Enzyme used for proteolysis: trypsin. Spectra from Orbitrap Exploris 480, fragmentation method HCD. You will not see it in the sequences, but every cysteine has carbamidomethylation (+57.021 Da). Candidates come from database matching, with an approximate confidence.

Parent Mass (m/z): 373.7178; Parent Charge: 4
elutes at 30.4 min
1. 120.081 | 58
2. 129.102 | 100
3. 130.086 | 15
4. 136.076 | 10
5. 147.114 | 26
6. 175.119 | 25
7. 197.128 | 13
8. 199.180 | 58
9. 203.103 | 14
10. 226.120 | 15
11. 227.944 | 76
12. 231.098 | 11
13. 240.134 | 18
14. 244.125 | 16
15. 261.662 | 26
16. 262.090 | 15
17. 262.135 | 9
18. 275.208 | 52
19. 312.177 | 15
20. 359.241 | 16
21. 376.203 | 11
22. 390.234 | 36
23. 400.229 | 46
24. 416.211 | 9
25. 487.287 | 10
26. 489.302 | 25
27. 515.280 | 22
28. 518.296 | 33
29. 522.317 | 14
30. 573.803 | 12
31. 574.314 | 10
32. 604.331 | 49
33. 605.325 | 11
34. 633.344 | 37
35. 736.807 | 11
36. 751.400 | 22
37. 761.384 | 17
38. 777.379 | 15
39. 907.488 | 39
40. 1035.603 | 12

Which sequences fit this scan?
IITEKGVFDVDKK
ID confidence: 99%

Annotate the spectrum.
imm(F) at 120.081, y1-H2O at 129.102, y1-NH3 at 130.086, y1 at 147.114, a2 at 199.180, internal TE-CO at 203.103, internal TE at 231.098, y2 at 275.208, y6++ at 376.203, y3 at 390.234, internal TEKG at 416.211, y4 at 489.302, y9++ at 518.296, y10-H2O++ at 573.803, y10-NH3++ at 574.314, y5 at 604.331, y11++ at 633.344, y6 at 751.400, y8 at 907.488, y9 at 1035.603

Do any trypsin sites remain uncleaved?
Uncut after K5 and K12; total 2.